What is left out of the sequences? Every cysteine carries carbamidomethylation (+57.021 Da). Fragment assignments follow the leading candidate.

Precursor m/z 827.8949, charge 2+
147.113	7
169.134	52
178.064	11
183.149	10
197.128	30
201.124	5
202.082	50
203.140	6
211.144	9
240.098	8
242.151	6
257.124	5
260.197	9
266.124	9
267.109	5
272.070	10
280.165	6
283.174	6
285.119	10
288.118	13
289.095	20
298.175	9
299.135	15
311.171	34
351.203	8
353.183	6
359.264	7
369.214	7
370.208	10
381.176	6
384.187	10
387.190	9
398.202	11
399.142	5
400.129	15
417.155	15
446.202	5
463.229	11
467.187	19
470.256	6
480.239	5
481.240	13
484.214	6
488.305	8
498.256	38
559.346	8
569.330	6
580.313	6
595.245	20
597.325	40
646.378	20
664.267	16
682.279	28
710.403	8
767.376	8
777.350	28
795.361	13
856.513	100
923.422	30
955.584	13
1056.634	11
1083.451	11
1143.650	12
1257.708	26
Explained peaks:
203.140	y_2
467.187	b_4
595.245	b_5
682.279	b_6
795.361	b_7
923.422	b_8
1083.451	b_9
664.267	b_6-H2O
777.350	b_7-H2O
Top candidate: DDVHQSIQCQQLAL [near certain]
Modified residues: only the fixed ones | Taxon: Madurella mycetomatis

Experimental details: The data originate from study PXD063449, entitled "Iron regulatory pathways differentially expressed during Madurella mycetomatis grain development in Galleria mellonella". This one is from Madurella mycetomatis. Sample details: strain: MM55; material: mycelia; treatment: iron limitation; time: 7 days; medium: iron-deplete yeast nitrogen base with glucose and glutamine, pH 6.5; extract: SDS lysate, FASP tryptic digest. Digested with trypsin. Acquisition: HCD on Q Exactive.